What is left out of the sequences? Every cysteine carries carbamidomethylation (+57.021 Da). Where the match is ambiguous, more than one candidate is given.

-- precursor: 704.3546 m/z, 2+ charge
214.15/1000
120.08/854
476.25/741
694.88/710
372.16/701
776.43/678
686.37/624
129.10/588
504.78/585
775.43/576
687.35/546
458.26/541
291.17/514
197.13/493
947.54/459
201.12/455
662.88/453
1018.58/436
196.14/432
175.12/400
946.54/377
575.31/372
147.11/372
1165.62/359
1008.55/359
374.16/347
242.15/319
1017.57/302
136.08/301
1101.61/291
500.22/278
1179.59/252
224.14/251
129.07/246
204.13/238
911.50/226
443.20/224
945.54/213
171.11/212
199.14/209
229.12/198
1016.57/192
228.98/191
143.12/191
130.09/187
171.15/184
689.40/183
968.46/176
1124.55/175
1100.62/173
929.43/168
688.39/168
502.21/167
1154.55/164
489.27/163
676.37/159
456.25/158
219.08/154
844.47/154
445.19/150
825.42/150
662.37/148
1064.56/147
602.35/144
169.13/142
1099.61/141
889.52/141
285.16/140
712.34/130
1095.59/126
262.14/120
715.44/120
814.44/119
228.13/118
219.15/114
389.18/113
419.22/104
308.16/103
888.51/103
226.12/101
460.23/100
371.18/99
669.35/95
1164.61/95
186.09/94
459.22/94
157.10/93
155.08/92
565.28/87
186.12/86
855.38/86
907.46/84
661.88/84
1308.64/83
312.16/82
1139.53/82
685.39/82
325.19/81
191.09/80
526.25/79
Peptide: VEDGYEILGGEVK (probable, 90%)
Formula: C62H98N14O23; Precursor error: +1.2 ppm; Bonds covered: 8 of 12; Observed mass: 1406.695 Da
Peaks accounted for: 147.11 (y(1)); 489.27 (y(5)); 602.35 (y(6)); 715.44 (y(7)); 844.47 (y(8)); 1064.56 (y(10)); 1179.59 (y(11)); 1308.64 (y(12)); 229.12 (b(2)); 129.10 (y(1)-18); 130.09 (y(1)-17); 201.12 (a(2)); 136.08 (Imm-Y)
Looks chimeric with: VAIGVLEAEYSEK, 2+, precursor 704.37. Ions: 171.11 (b(2)); 526.25 (y(4)); 855.38 (y(7)); 968.46 (y(8)); 1124.55 (y(10))

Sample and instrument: Recorded for this sample: organism: Metallosphaera javensis; material: whole cells; treatment: none (host monoculture). The protease used was trypsin. Instrument: Orbitrap Exploris 480, HCD.